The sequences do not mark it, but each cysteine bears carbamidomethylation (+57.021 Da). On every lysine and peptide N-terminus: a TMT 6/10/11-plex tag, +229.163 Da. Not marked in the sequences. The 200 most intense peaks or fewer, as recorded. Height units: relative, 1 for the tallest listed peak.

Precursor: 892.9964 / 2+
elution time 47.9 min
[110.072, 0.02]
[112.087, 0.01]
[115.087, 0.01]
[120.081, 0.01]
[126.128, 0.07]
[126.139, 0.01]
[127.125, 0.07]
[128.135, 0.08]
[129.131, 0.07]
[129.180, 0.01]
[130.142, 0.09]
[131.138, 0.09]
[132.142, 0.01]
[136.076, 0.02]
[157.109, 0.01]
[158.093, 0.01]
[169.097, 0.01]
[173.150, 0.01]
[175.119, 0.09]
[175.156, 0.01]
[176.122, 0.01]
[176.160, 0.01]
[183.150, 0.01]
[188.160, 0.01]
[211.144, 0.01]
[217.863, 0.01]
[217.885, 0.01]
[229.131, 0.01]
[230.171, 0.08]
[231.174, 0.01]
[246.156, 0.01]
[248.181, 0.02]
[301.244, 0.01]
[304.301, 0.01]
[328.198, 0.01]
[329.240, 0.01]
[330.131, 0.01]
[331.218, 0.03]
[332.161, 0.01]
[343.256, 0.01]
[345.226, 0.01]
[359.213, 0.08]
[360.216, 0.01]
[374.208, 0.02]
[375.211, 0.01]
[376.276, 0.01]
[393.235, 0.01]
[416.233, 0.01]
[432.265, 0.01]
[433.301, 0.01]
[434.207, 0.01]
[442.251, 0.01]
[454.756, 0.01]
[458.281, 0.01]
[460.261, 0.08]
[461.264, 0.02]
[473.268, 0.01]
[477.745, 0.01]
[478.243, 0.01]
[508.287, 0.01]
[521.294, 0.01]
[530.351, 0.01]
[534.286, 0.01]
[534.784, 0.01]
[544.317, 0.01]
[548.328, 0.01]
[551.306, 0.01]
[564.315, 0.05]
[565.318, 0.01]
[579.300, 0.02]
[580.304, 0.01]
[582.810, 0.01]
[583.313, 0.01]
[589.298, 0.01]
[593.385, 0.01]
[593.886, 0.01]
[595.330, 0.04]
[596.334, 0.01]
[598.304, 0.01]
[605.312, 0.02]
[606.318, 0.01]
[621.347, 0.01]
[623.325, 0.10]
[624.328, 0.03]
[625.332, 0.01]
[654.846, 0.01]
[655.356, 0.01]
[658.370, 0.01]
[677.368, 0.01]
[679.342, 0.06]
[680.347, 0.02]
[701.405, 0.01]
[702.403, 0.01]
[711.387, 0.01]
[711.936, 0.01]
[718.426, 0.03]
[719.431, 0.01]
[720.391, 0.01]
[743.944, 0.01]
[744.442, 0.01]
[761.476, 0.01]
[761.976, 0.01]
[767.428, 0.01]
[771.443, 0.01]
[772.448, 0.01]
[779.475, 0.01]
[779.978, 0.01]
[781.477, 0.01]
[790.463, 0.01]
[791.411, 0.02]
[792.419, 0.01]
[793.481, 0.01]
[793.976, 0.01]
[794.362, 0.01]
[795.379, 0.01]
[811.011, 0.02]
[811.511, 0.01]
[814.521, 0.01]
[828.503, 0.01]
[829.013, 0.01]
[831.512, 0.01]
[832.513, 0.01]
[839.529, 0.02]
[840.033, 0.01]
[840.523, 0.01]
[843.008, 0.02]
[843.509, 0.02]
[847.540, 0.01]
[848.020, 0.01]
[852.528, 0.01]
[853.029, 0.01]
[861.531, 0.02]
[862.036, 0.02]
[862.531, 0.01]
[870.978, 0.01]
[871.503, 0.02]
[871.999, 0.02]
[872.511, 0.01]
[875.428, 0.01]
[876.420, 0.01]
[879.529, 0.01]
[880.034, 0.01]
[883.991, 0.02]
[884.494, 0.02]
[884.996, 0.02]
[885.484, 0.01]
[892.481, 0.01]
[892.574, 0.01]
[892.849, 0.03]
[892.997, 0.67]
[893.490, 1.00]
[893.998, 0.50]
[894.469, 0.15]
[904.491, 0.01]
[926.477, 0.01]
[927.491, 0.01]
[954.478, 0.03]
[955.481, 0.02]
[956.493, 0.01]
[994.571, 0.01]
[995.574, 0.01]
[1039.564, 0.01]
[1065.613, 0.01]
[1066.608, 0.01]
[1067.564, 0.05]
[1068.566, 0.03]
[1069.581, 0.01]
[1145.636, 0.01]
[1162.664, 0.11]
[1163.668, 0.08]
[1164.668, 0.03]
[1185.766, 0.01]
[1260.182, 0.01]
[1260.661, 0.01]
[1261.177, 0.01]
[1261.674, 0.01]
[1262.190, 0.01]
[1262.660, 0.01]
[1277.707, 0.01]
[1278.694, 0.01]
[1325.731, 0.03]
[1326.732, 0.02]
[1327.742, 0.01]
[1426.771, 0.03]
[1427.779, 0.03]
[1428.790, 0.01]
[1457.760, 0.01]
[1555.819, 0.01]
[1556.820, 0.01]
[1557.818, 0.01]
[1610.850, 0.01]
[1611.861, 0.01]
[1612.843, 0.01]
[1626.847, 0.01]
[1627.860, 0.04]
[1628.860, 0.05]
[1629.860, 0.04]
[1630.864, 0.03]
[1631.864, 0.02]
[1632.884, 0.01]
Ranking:
#1 ETYPAYLPLYVAR, 99%
PTMs: only the fixed ones
Explained intensity: 48%
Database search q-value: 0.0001
Observed mass: 1783.978 Da
Order not fixed by the main ion series: P8-L9
Identified fragments: [(112.087, "R-NH3 immonium"), (126.128, "tag reporter"), (127.125, "tag reporter"), (128.135, "tag reporter"), (129.131, "tag reporter"), (130.142, "tag reporter"), (131.138, "tag reporter"), (132.142, "tag reporter isotope"), (136.076, "Y immonium"), (157.109, "y1-H2O"), (158.093, "y1-NH3"), (169.097, "internal PA"), (175.119, "y1"), (176.122, "y1 isotope"), (183.150, "internal LP-CO"), (211.144, "internal LP"), (229.131, "y2-NH3"), (230.171, "tag ion"), (231.174, "tag ion isotope"), (246.156, "y2"), (328.198, "y3-NH3"), (331.218, "a1"), (332.161, "internal YPA"), (345.226, "y3"), (359.213, "b1"), (360.216, "b1 isotope"), (374.208, "internal YLP"), (375.211, "internal YLP isotope"), (432.265, "a2"), (442.251, "b2-H2O"), (460.261, "b2"), (461.264, "b2 isotope"), (508.287, "y4"), (544.317, "internal PLYVA"), (595.330, "a3"), (596.334, "a3 isotope"), (605.312, "b3-H2O"), (606.318, "b3-H2O isotope"), (623.325, "b3"), (624.328, "b3 isotope"), (625.332, "b3 2nd isotope"), (701.405, "y6-NH3"), (702.403, "y6-NH3 isotope"), (718.426, "y6"), (719.431, "y6 isotope"), (791.411, "b5"), (792.419, "b5 isotope"), (831.512, "y7"), (832.513, "y7 isotope"), (883.991, "parent-H2O++"), (884.494, "parent-H2O++ isotope"), (884.996, "parent-H2O++ 2nd isotope"), (892.997, "parent++"), (954.478, "b6"), (955.481, "b6 isotope"), (956.493, "b6 2nd isotope"), (994.571, "y8"), (995.574, "y8 isotope"), (1039.564, "a7"), (1065.613, "y9"), (1066.608, "y9 isotope"), (1067.564, "b7"), (1068.566, "b7 isotope"), (1145.636, "y10-NH3"), (1162.664, "y10"), (1163.668, "y10 isotope"), (1164.668, "y10 2nd isotope"), (1277.707, "b9"), (1325.731, "y11"), (1326.732, "y11 isotope"), (1327.742, "y11 2nd isotope"), (1426.771, "y12"), (1427.779, "y12 isotope"), (1428.790, "y12 2nd isotope")]

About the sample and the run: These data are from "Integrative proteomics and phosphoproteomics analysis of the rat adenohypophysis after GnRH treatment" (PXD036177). Sample: Rattus norvegicus. Conditions of this sample: material: adenohypophysis; multiplexed conditions: negative control and GnRH (gonadorelin) treated. enzyme=trypsin. These are HCD spectra acquired on Q Exactive HF.